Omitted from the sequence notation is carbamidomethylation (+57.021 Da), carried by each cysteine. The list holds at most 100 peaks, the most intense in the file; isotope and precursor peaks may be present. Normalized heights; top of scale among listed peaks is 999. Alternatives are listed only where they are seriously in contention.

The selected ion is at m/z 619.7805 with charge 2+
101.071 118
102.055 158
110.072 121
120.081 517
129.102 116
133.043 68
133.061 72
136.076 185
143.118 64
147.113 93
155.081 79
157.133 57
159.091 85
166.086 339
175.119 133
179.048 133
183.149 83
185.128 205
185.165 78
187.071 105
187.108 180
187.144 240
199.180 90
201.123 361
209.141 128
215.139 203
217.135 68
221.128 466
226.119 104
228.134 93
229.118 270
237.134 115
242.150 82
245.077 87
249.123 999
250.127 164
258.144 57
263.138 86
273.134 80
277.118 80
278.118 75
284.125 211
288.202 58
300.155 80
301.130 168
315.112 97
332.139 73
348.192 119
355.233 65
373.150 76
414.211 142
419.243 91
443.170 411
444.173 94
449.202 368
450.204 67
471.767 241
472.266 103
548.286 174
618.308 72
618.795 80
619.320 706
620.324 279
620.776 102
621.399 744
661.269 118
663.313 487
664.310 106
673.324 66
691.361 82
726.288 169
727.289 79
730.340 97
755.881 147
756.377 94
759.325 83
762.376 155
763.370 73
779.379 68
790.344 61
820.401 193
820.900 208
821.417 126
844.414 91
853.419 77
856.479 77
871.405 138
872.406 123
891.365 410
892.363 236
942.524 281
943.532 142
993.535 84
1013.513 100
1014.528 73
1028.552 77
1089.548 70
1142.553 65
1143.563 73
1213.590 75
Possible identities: {"TFVPGCQPGEF": "low, 45%"}
Observed mass: 1237.546 Da
Assignments: 166.09: y1+; 449.20: y4+; 891.37: y8+; 249.12: b2+; 348.19: b3+; 277.12: y2-H2O+; 221.13: a2+; 284.13: PGE internal; 315.11: PGC internal; 443.17: PGCQ internal; 101.07: immonium Q; 102.06: immonium E; 120.08: immonium F; 133.04: immonium C(cam); 250.13: b2+ iso1; 444.17: PGCQ internal iso1; 450.20: y4+ iso1; 892.36: y8+ iso1

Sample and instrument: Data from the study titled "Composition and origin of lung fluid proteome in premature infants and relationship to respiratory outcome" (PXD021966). The sample derives from Homo sapiens. Conditions of this sample: material: tracheal aspirate; clinical group: intubated premature infant with lung injury. The digest was prepared with trypsin. Instrument = Q Exactive; fragmentation = HCD.